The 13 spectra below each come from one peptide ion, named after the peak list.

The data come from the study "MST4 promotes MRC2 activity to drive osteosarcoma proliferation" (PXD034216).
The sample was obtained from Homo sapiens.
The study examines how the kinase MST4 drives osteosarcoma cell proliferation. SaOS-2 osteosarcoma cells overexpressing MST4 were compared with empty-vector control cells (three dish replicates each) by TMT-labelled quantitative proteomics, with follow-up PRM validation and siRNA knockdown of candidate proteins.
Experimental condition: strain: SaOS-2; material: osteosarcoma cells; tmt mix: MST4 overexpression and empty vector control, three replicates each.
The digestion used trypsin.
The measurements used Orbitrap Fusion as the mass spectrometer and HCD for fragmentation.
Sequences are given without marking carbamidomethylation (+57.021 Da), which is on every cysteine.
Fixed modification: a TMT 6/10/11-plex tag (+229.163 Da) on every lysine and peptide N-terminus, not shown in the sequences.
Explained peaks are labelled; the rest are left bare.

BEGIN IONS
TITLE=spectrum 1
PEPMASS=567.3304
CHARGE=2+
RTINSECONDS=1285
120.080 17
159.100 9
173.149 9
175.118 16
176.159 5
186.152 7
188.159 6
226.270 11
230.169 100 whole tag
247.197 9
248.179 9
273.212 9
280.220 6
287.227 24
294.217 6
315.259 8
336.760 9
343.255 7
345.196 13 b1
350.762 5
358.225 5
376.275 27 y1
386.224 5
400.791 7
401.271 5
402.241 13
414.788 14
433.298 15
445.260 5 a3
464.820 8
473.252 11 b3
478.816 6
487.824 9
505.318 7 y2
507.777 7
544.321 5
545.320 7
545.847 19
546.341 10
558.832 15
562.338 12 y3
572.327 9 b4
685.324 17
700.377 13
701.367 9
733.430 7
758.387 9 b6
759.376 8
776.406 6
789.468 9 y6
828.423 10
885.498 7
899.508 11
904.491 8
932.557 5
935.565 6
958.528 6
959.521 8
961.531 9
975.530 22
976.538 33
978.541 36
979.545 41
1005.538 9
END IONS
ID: DGAVGEK
Reliability: 90%

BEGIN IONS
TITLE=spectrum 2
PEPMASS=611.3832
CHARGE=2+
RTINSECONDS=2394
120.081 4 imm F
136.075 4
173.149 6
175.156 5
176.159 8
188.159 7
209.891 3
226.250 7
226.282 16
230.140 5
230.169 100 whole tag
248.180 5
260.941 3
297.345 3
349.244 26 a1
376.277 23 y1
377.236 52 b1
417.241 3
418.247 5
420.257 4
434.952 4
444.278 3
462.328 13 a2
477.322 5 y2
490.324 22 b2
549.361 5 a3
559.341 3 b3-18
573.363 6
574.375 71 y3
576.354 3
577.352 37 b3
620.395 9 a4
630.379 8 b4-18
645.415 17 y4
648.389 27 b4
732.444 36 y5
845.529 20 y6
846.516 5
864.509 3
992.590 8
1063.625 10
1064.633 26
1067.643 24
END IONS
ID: FISAPTK
Reliability: 99%

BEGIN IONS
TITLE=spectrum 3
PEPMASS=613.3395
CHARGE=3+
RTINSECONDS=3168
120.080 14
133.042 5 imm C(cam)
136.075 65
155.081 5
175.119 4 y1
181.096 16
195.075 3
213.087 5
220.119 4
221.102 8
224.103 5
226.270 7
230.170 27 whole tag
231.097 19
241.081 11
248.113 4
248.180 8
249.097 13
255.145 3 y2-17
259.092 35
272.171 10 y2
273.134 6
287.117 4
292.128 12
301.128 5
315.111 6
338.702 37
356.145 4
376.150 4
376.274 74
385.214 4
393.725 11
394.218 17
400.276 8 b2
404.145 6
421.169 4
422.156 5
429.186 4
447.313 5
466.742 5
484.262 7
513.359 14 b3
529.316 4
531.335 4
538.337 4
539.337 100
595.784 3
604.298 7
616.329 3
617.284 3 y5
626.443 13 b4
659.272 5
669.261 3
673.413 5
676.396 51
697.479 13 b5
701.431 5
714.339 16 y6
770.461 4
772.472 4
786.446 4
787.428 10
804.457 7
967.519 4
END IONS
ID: GLLLAPGCLPSEEPR
Reliability: 90%

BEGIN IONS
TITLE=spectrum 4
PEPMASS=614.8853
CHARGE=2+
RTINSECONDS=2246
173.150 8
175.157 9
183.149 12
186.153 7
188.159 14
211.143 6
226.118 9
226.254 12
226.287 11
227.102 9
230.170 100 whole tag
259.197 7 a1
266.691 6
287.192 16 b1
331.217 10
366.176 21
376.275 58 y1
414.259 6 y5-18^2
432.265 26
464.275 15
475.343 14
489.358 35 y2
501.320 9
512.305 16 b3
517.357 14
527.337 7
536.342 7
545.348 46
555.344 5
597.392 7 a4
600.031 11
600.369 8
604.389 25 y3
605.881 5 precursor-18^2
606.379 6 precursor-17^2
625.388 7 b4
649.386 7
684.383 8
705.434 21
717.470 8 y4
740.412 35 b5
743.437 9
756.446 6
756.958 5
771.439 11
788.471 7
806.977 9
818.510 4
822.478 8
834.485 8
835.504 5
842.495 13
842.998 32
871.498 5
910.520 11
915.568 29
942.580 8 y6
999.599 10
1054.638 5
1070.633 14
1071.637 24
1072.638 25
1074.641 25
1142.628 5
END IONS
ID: GPQIDIK
Reliability: 95%

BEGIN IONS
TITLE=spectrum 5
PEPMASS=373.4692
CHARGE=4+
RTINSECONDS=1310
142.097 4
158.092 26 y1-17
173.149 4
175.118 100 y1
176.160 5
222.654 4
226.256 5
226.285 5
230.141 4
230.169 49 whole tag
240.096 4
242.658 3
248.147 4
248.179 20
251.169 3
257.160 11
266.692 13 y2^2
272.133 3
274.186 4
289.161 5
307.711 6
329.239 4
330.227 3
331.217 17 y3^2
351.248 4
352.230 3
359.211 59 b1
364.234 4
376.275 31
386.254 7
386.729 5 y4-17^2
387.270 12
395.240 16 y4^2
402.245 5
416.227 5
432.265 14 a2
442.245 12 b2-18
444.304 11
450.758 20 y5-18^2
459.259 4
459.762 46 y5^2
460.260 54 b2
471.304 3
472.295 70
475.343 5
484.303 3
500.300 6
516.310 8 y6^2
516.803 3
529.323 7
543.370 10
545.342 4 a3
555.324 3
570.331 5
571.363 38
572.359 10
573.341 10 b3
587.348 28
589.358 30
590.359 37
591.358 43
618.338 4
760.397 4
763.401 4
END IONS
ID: ETIEQEKR
Reliability: 99%

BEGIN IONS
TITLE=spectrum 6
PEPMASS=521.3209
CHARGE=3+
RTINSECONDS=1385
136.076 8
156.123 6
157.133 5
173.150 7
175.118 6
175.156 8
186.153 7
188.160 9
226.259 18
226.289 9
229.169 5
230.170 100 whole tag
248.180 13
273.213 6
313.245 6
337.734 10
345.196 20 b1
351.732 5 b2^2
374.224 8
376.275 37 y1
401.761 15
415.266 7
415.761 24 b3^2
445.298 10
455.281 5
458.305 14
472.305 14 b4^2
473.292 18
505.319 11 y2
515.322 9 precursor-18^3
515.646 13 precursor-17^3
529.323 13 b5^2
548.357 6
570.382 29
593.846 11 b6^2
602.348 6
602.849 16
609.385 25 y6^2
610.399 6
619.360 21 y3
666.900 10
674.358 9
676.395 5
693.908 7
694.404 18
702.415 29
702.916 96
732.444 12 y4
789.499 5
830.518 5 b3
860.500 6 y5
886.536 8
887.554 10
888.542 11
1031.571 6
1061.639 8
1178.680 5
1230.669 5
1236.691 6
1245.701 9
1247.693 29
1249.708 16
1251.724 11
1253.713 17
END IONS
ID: DKQLNEK
Reliability: 99%

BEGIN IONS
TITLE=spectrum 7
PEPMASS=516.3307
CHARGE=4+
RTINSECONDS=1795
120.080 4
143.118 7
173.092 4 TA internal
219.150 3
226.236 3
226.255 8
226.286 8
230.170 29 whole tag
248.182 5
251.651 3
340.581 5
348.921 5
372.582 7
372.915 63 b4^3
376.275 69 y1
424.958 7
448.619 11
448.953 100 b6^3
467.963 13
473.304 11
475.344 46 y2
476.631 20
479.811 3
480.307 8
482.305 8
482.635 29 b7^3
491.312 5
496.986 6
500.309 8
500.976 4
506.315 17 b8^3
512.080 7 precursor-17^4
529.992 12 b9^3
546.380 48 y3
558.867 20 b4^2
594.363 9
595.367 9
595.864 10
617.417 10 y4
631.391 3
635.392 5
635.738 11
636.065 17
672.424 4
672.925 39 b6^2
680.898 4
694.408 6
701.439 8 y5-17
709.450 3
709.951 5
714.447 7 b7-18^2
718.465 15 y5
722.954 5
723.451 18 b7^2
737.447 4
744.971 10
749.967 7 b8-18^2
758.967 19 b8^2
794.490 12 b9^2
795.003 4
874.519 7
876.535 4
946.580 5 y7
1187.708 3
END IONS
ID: KKGDLDTAAVK
Reliability: 99%

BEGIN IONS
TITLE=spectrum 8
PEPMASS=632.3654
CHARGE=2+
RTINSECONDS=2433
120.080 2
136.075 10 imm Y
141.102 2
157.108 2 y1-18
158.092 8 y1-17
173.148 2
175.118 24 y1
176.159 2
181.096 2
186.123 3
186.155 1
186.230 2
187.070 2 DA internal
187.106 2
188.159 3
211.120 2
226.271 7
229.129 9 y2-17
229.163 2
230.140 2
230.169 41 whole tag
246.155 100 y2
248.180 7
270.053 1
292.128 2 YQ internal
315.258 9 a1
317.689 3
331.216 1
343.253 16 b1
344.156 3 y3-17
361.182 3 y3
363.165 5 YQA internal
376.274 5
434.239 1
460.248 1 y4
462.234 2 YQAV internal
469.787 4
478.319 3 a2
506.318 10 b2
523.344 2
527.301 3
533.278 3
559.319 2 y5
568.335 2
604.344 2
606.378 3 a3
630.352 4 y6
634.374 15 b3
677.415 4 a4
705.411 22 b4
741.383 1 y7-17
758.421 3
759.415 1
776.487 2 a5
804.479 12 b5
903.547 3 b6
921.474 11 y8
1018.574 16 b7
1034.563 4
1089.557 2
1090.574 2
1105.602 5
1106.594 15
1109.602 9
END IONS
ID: LYQAVVDAR
Reliability: 99%

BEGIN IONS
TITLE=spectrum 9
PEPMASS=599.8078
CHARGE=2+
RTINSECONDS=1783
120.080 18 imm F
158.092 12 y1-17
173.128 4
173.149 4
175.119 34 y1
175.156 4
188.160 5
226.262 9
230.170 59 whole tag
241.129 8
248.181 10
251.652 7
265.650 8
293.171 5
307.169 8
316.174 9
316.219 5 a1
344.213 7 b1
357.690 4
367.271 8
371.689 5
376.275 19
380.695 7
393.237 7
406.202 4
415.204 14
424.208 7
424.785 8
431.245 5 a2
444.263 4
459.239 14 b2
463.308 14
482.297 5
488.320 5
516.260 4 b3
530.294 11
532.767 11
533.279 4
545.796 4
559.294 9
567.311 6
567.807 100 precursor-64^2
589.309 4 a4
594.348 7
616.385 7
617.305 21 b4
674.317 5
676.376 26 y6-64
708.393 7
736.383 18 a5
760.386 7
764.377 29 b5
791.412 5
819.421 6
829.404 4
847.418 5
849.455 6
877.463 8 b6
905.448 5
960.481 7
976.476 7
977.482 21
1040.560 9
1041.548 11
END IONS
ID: NDGTFLM[Oxidation]R
Reliability: 99%

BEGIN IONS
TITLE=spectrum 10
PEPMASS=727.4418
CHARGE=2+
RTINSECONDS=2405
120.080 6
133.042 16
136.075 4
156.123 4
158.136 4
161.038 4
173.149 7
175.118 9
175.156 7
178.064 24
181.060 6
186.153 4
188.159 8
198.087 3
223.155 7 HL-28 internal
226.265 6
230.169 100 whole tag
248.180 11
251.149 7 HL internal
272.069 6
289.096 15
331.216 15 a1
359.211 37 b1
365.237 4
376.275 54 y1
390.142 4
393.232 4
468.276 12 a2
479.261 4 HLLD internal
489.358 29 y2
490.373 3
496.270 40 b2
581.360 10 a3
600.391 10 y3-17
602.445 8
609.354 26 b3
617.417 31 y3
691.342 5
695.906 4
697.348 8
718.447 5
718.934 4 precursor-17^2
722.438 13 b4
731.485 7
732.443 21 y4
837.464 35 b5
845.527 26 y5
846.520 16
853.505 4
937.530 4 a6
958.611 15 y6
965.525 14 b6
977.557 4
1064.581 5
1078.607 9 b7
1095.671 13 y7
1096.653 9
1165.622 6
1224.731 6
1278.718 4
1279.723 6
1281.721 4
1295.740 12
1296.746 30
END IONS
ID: EHLLDQLK
Reliability: 99%

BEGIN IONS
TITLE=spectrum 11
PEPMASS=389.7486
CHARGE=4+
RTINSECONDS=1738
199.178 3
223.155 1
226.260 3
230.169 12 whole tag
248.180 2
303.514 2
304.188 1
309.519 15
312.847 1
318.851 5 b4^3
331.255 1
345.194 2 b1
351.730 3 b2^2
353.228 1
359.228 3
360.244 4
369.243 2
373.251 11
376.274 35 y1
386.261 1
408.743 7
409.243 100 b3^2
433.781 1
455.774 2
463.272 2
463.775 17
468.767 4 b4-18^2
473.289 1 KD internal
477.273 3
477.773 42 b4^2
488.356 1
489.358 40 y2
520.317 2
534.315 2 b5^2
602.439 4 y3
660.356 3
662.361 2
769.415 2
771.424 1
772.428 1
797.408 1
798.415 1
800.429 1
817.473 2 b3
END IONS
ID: DKDHLLK
Reliability: 99%

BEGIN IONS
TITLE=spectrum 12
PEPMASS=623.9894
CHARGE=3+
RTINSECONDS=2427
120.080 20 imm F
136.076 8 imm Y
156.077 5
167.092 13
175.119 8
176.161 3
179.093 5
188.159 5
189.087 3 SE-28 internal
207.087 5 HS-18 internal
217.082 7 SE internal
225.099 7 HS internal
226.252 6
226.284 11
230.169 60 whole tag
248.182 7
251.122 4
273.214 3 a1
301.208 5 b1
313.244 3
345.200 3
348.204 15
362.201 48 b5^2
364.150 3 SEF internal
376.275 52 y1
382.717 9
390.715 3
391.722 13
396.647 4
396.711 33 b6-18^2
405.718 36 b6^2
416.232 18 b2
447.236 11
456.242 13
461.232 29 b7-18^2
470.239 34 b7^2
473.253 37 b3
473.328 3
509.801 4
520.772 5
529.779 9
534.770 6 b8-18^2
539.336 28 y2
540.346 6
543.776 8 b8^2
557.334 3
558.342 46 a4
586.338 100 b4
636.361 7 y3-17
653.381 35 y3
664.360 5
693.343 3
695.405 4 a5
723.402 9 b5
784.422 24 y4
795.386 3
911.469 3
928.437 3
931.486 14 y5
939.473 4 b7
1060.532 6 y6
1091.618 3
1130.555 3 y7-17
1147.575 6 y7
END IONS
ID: ADGLHSEFMNYK
Reliability: 99%

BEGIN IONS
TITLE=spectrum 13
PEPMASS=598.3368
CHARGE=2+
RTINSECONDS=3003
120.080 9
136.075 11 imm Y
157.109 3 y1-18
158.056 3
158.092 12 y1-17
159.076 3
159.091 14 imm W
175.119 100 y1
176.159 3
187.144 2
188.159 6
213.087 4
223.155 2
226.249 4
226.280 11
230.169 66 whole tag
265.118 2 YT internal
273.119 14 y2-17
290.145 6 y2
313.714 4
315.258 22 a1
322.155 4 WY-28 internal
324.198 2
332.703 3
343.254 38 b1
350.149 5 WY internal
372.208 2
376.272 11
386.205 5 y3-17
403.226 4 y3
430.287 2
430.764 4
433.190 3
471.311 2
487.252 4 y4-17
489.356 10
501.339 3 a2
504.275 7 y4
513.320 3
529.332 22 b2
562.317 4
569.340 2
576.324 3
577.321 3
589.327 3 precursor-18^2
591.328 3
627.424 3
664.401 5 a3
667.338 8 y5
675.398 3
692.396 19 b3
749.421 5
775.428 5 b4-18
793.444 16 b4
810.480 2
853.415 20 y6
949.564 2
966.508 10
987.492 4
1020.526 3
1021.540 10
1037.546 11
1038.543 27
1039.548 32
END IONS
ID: LWYTLDR
Reliability: 99%